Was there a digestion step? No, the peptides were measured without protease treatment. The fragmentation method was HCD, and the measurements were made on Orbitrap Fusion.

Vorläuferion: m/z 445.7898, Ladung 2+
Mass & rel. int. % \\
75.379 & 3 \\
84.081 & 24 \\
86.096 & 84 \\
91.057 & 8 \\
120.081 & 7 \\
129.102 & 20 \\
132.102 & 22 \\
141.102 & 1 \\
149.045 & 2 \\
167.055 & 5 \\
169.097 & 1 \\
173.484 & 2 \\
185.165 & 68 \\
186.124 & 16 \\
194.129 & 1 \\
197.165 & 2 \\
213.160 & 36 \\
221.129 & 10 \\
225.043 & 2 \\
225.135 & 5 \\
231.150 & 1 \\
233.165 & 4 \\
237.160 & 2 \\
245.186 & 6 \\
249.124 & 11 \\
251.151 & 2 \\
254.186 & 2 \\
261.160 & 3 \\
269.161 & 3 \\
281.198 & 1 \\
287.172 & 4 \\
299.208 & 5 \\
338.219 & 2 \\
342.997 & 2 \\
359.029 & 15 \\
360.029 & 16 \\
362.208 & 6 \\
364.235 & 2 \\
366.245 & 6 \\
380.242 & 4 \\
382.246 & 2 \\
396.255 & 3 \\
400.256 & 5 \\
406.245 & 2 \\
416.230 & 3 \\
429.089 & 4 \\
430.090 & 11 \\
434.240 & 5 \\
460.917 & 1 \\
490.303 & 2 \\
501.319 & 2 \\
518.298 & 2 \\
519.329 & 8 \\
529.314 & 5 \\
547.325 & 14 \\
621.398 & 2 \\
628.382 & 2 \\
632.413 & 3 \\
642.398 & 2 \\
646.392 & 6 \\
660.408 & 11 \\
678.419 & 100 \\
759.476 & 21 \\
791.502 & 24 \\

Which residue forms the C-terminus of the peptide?
L/I, leucine or isoleucine.

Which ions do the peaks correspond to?
678.419 [y6], 86.096 [immonium L/I], 185.165 [a2], 213.160 [b2], 84.081 [immonium K-17], 791.502 [y7], 132.102 [y1], 759.476 [b7], 186.124 [internal-GK], 660.408 [y6-18], 249.124 [internal-TF], 221.129 [internal-TF-28], 120.081 [immonium F], 646.392 [b6], 245.186 [y2], 362.208 [internal-TFL], 434.240 [internal-GKTF], 299.208 [internal-LGK], 400.256 [internal-LGKT], 287.172 [internal-GKT], 233.165 [internal-FL-28], 380.242 [b7^2], 269.161 [internal-GKT-18], 396.255 [y7^2], 261.160 [internal-FL], 490.303 [internal-KTFL], 621.398 [y5], 628.382 [b6-18]

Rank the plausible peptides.
VLGKTFLL [90%]; alternatively VLSAKFLL [5%]

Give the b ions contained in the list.
b2, b6 and b7.

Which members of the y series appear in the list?
y1, y2, y5, y6 and y7.